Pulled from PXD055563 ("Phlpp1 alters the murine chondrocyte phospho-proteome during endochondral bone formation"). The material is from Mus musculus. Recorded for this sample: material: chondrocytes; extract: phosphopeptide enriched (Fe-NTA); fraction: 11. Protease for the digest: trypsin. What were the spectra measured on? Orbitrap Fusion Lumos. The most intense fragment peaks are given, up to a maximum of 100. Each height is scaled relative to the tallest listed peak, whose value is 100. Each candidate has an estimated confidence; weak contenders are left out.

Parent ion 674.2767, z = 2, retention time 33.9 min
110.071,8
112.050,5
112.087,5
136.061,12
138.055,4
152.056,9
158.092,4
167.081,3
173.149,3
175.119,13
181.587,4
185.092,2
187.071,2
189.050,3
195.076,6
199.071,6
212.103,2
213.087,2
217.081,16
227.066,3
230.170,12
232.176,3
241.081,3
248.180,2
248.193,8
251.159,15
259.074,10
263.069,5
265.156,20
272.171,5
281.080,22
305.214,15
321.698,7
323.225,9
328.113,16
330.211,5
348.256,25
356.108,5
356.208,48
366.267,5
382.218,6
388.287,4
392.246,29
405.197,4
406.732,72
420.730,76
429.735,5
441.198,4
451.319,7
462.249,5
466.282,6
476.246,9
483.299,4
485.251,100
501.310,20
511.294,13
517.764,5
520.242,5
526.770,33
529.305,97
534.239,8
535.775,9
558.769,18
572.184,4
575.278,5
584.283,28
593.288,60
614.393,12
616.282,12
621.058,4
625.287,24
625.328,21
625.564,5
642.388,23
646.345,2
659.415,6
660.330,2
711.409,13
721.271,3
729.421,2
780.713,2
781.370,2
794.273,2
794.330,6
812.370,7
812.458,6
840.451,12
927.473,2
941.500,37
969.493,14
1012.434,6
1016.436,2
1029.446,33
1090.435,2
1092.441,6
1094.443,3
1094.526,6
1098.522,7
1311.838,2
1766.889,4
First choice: [+304.2071]-SHIS[+79.9663]EEM[+15.9949]D
Certainty: very high
Modifications: a TMTpro tag on the N-terminus, phosphorylation on S4 and oxidation on M7; Formula: C45[13C]7H84N11[15N]2O24PS; Theoretical neutral mass: 1346.5386 Da; Error: +0.2 ppm; Intensity explained: 46%; Bond coverage: 5 of 7; Precursor neutral mass: 1346.539 Da; Order not shown by the fragments: M7-D8
Assigned peaks:
- y2, 281.080
- b1, 392.246
- b2, 529.305
- b3, 642.388
- b4++, 405.197
- b6++, 534.239
- y2-CH4SO, 217.081
- y2-H2O, 263.069
- y6-H3PO4, 721.271
- b2-H2O, 511.294
- b4-H3PO4, 711.409
- b4-H3PO4++, 356.208
- b5-H3PO4, 840.451
- b5-H3PO4++, 420.730
- b6-H3PO4, 969.493
- b6-H3PO4++, 485.251
- b7-H3PO4++, 558.769
- a2, 501.310
- a3, 614.393
- precursor-H3PO4++, 625.287
- imm H, 110.071
- whole tag, 305.214